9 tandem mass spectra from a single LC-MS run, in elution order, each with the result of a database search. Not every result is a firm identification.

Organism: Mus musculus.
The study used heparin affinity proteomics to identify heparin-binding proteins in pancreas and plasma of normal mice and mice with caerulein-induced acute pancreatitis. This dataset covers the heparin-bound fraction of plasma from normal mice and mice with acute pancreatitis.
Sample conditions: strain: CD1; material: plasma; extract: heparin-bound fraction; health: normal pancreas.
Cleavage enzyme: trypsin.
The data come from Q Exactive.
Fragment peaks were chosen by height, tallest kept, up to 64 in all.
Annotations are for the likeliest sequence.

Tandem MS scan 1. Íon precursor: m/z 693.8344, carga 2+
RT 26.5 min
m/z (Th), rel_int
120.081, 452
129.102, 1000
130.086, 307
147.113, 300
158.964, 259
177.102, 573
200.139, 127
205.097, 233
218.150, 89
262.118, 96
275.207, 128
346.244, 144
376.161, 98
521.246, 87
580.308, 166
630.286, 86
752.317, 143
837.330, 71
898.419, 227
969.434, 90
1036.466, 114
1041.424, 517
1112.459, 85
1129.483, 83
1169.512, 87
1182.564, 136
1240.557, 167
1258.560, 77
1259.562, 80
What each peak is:
m/z 129.10: y1-H2O
m/z 177.10: a2
m/z 1041.42: b10
m/z 120.08: Imm-F
m/z 130.09: y1-NH3
m/z 147.11: y1
m/z 205.10: b2
m/z 898.42: y8
m/z 1240.56: b12
m/z 346.24: y3
m/z 1182.56: y11
m/z 275.21: y2
m/z 200.14: internal AK
m/z 376.16: b4
m/z 262.12: b3
m/z 1112.46: b11
Proposed peptides:
1) GFGNIATNEDAKK + a sodium ion in place of a proton (+21.982 Da) (site open): fairly high, 90%
Protein match: Fibrinogen beta chain (Fgb, Q8K0E8)

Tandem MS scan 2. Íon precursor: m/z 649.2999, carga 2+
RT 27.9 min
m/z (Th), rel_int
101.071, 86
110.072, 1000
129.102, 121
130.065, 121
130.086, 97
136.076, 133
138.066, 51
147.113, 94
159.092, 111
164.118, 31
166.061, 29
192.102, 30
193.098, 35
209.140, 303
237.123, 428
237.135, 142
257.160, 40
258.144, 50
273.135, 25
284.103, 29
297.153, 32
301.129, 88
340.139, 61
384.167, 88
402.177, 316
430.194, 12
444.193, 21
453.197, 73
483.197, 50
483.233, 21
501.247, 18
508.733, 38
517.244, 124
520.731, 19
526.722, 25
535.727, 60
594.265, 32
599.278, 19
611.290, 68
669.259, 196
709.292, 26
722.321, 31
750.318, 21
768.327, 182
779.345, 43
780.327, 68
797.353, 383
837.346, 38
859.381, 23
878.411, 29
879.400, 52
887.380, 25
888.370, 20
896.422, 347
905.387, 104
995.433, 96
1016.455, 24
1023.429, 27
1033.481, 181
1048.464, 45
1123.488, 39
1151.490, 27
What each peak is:
m/z 110.07: Imm-H
m/z 237.12: a2
m/z 797.35: y6
m/z 896.42: y7
m/z 402.18: b3
m/z 209.14: internal HV-CO
m/z 1033.48: y8
m/z 237.14: internal HV
m/z 136.08: Imm-Y
m/z 517.24: y8 2+
m/z 129.10: y1-H2O
m/z 159.09: Imm-W
m/z 130.09: y1-NH3
m/z 995.43: a8
m/z 147.11: y1
m/z 384.17: b3-H2O
m/z 301.13: internal YH
m/z 101.07: Imm-Q
m/z 780.33: y6-NH3
m/z 879.40: y7-NH3
m/z 258.14: y2-NH3
m/z 779.35: y6-H2O
m/z 257.16: y2-H2O
m/z 1123.49: a9
m/z 508.73: y8-NH3 2+
m/z 837.35: b7
m/z 722.32: y5-H2O
m/z 878.41: y7-H2O
m/z 1151.49: b9
m/z 1023.43: b8
m/z 709.29: b6
m/z 273.14: internal YH-CO
m/z 1016.46: y8-NH3
m/z 483.23: b4-H2O
m/z 501.25: b4
Proposed peptides:
1) TYHVGEQWQK + a sodium ion in place of a proton (+21.982 Da) (site open): fairly high, 90%
Protein match: Fibronectin (Fn1, P11276)

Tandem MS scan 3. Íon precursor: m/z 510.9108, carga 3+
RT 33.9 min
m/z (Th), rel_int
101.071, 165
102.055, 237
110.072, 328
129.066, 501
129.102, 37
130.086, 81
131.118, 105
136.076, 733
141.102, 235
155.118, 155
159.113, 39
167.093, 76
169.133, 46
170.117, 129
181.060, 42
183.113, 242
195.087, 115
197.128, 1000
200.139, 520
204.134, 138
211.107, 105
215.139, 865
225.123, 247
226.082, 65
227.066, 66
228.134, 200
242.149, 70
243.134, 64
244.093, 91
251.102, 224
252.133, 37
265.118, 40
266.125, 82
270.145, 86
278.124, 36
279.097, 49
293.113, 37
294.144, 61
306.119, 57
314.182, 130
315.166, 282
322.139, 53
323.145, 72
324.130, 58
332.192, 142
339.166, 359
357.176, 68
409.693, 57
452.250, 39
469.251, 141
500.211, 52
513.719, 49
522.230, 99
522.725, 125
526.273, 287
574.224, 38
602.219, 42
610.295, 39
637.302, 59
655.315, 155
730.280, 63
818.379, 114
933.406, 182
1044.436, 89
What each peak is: none made
Proposed peptides: none found

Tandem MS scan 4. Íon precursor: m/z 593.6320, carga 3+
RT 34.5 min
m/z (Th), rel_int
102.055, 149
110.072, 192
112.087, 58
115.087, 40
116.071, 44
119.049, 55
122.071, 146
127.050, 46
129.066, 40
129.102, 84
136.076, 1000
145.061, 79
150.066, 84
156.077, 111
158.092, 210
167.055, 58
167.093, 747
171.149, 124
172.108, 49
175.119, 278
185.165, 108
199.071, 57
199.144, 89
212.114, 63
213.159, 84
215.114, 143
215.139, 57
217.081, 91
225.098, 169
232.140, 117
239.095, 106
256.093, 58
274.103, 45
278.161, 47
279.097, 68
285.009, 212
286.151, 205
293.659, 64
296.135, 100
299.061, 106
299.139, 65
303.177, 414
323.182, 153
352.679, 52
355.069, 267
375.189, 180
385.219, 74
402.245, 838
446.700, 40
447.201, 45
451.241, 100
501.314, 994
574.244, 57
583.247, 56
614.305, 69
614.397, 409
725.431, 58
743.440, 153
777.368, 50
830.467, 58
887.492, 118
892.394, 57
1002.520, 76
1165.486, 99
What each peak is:
m/z 136.08: Imm-Y
m/z 501.31: y5
m/z 402.25: y4
m/z 167.09: a1
m/z 303.18: y3
m/z 614.40: y6
m/z 175.12: y1
m/z 158.09: y1-NH3
m/z 286.15: y3-NH3
m/z 110.07: Imm-H
m/z 743.44: y7
m/z 323.18: b2
m/z 102.06: Imm-E
m/z 215.11: y2-NH3
m/z 171.15: internal VV-CO
m/z 887.49: y9
m/z 232.14: y2
m/z 185.17: internal IV-CO
m/z 451.24: b3
m/z 1165.49: b9
m/z 217.08: internal SE
m/z 199.14: internal VV
m/z 213.16: internal IV
m/z 145.06: internal GS
m/z 1002.52: y10
m/z 385.22: y4-NH3
m/z 614.31: b4
m/z 279.10: internal YD
m/z 299.14: b4-NH3 2+
m/z 725.43: y7-H2O
m/z 256.09: internal GSE-H2O
m/z 112.09: Imm-R-NH3
m/z 830.47: y8
m/z 574.24: b9-H2O 2+
m/z 892.39: b6
m/z 199.07: internal SE-H2O
m/z 583.25: b9 2+
m/z 777.37: b5
m/z 127.05: internal GS-H2O
m/z 274.10: internal GSE
m/z 447.20: b6 2+ M+1
m/z 446.70: b6 2+
m/z 129.07: internal AG
Proposed peptides:
1) [+57.0215]-HKQYYDGSEIVVAGR: low, 50%
2) H[+57.0215]KQYYDGSEIVVAGR: very low, 20%
3) HK[+57.0215]QYYDGSEIVVAGR: very low, 5%
Same sequence; the site is what is uncertain.

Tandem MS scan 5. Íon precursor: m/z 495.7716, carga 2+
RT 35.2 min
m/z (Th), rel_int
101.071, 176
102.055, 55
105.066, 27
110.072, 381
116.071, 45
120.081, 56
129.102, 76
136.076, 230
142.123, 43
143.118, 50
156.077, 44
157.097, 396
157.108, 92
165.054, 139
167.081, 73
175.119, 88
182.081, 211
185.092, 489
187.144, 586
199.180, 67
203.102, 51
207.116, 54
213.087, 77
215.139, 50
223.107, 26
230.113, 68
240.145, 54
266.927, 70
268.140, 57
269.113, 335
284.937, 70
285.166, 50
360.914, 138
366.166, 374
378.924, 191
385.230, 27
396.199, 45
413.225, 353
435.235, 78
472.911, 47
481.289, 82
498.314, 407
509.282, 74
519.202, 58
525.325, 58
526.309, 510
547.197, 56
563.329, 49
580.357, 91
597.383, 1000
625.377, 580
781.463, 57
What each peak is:
m/z 597.38: a5
m/z 625.38: b5
m/z 526.31: b4
m/z 498.31: a4
m/z 366.17: y3
m/z 413.23: b3
m/z 269.11: y2
m/z 136.08: Imm-Y
m/z 182.08: y1
m/z 101.07: Imm-Q
m/z 509.28: b4-NH3
m/z 268.14: b2-NH3
m/z 285.17: b2
m/z 396.20: b3-NH3
m/z 385.23: a3
Proposed peptides:
1) RQQLVPSY: high, 99%
Modifications: none | Theoretical neutral mass: 989.5294 Da | Precursor error: -0.8 ppm | Explained intensity: 52% | Backbone bonds with an ion: 6 of 7 | Order not shown by the fragments: R1-Q2

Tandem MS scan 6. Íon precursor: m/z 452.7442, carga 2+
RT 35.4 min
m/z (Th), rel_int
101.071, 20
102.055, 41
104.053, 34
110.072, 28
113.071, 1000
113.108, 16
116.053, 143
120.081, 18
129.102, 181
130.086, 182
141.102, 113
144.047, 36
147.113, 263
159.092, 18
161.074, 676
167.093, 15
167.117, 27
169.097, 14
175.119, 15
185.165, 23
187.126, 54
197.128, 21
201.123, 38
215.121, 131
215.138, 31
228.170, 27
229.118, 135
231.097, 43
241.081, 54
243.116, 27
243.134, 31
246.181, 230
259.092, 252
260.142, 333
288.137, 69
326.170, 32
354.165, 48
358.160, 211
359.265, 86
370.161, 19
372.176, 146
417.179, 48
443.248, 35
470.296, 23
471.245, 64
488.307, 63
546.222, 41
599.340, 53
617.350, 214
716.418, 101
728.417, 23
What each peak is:
m/z 161.07: a1
m/z 260.14: a2
m/z 147.11: y1
m/z 259.09: internal EE
m/z 246.18: y2
m/z 617.35: y5
m/z 358.16: internal VEE
m/z 130.09: y1-NH3
m/z 129.10: y1-H2O
m/z 372.18: internal EEI
m/z 229.12: internal VE
m/z 716.42: y6
m/z 359.27: y3
m/z 288.14: b2
m/z 471.25: internal VEEI
m/z 488.31: y4
m/z 241.08: internal EE-H2O
m/z 599.34: y5-H2O
m/z 354.17: internal EEI-H2O
m/z 417.18: b3
m/z 231.10: internal EE-CO
m/z 546.22: b4
m/z 102.06: Imm-E
m/z 201.12: internal VE-CO
m/z 104.05: Imm-M
m/z 243.13: internal EI
m/z 215.14: internal EI-CO
m/z 228.17: y2-H2O
m/z 470.30: y4-H2O
Proposed peptides:
1) [+57.0215]-MVEEIVK: fairly high, 85%
Modifications: carbamidomethylation on the N-terminus | Theoretical neutral mass: 903.4736 Da | Precursor error: +0.3 ppm | Explained intensity: 67% | Backbone bonds with an ion: 6 of 6 | Protein match: Fibrinogen gamma chain (Fgg, Q8VCM7) | Order not shown by the fragments: none

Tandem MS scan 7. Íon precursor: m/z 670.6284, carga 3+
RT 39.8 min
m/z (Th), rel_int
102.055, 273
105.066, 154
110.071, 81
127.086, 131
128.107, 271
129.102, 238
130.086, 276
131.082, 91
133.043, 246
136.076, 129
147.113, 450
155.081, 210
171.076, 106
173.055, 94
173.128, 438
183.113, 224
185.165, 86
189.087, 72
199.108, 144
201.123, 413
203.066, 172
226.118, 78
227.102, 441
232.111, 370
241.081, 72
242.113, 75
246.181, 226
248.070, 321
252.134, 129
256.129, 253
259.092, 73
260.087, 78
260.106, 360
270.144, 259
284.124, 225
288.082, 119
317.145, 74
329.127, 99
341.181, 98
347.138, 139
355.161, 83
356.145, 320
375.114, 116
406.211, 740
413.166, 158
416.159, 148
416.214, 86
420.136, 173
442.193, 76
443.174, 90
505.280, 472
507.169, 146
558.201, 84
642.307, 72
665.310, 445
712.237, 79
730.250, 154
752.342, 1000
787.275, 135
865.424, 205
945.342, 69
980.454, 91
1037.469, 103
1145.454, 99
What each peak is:
m/z 752.34: y6
m/z 406.21: y3
m/z 505.28: y4
m/z 147.11: y1
m/z 665.31: y5
m/z 227.10: internal PE
m/z 173.13: a2
m/z 201.12: b2
m/z 232.11: internal C[+57.0215]V-CO
m/z 260.11: internal C[+57.0215]V
m/z 248.07: internal SC[+57.0215]
m/z 356.15: internal PEE
m/z 130.09: y1-NH3
m/z 102.06: Imm-E
m/z 270.14: b3-H2O
m/z 133.04: Imm-C(cam)
m/z 129.10: y1-H2O
m/z 246.18: y2
m/z 284.12: internal GPE
m/z 183.11: b2-H2O
m/z 155.08: internal GP
m/z 865.42: y7
m/z 420.14: internal C[+57.0215]VC[+57.0215]
m/z 203.07: internal SD
m/z 413.17: internal GPEE
m/z 507.17: internal SC[+57.0215]VC[+57.0215]
m/z 199.11: internal PE-CO
m/z 347.14: internal SC[+57.0215]V
m/z 127.09: internal GP-CO
m/z 288.08: internal DGD
m/z 375.11: internal SDGD
m/z 171.08: internal TS-H2O
m/z 1037.47: y9
m/z 329.13: internal SC[+57.0215]V-H2O
m/z 1145.45: b12
m/z 341.18: b4-H2O
m/z 173.06: internal DG
m/z 980.45: y8
m/z 443.17: internal PEES
m/z 416.21: b5
m/z 558.20: internal PEESD
m/z 355.16: internal AGPE
m/z 260.09: internal SDG
m/z 226.12: internal AGP
m/z 317.15: internal TSAG
m/z 259.09: internal EE
m/z 241.08: internal EE-H2O
m/z 642.31: b7
m/z 189.09: internal TS
Proposed peptides:
1) VTSAGPEESDGDLSC[+57.0215]VC[+57.0215]VK: high, 99%
Modifications: carbamidomethylation on C15 and carbamidomethylation on C17 | Theoretical neutral mass: 2008.8718 Da | Precursor error: -4.2 ppm | Explained intensity: 85% | Backbone bonds with an ion: 12 of 18 | Protein match: Platelet factor 4 (Pf4, Q9Z126) | Order not shown by the fragments: V1-T2, S3-G5, P6-E7, E8-D10

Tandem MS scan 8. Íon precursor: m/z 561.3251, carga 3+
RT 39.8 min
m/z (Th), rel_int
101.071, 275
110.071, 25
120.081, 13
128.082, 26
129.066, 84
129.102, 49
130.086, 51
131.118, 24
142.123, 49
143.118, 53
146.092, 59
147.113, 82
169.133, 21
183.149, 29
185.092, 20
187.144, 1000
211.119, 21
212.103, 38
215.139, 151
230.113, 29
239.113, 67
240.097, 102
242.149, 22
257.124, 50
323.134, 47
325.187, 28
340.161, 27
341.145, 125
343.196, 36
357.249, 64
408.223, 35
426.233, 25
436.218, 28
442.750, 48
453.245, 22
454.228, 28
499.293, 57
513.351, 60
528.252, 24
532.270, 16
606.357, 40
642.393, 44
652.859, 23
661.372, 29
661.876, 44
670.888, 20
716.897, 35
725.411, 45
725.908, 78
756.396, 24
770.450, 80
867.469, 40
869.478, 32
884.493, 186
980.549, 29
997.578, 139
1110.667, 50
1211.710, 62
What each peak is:
m/z 187.14: a2
m/z 101.07: Imm-Q
m/z 884.49: y7
m/z 215.14: b2
m/z 997.58: y8
m/z 147.11: y1
m/z 770.45: y6
m/z 725.91: y12-NH3 2+
m/z 357.25: y3
m/z 1211.71: y10
m/z 513.35: y4
m/z 499.29: y8 2+
m/z 130.09: y1-NH3
m/z 1110.67: y9
m/z 257.12: internal QQ
m/z 129.10: y1-H2O
m/z 442.75: y7 2+
m/z 725.41: y12-H2O 2+
m/z 661.88: y11-NH3 2+
m/z 642.39: y5
m/z 606.36: y10 2+
m/z 867.47: y7-NH3
m/z 212.10: internal QT-H2O
m/z 343.20: b3
m/z 980.55: y8-NH3
m/z 230.11: internal QT
m/z 454.23: b4-NH3
m/z 325.19: b3-H2O
m/z 528.25: internal NQER
m/z 453.25: b4-H2O
m/z 242.15: internal LQ
Proposed peptides:
1) TLQQTLLNQERPIK: high, 99%
Modifications: none | Theoretical neutral mass: 1680.9523 Da | Precursor error: +0.7 ppm | Explained intensity: 74% | Backbone bonds with an ion: 11 of 13 | Protein match: Fibrinogen beta chain (Fgb, Q8K0E8) | Order not shown by the fragments: T1-L2, P12-I13

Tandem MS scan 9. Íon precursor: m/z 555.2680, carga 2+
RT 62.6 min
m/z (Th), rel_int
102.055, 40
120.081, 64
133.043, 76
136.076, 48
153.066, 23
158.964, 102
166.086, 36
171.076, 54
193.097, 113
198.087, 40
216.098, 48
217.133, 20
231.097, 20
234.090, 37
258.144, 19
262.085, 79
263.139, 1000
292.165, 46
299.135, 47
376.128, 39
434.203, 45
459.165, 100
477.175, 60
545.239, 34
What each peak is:
m/z 263.14: y2
m/z 459.17: b4-H2O
m/z 262.09: b2
m/z 133.04: a1
m/z 120.08: Imm-F
m/z 477.18: b4
m/z 216.10: internal TN
m/z 198.09: internal TN-H2O
m/z 376.13: b3
m/z 234.09: a2
m/z 166.09: y1
m/z 258.14: internal ISG
Proposed peptides:
1) C[+57.0215]TNTISGIPF: high, 99%
Modifications: carbamidomethylation on C1 | Theoretical neutral mass: 1108.5223 Da | Precursor error: -0.8 ppm | Explained intensity: 73% | Backbone bonds with an ion: 5 of 9 | Protein match: Chemokine subfamily B Cys-X-Cys (Ppbp, Q9EQI5) | Order not shown by the fragments: C1-T2, I5-I8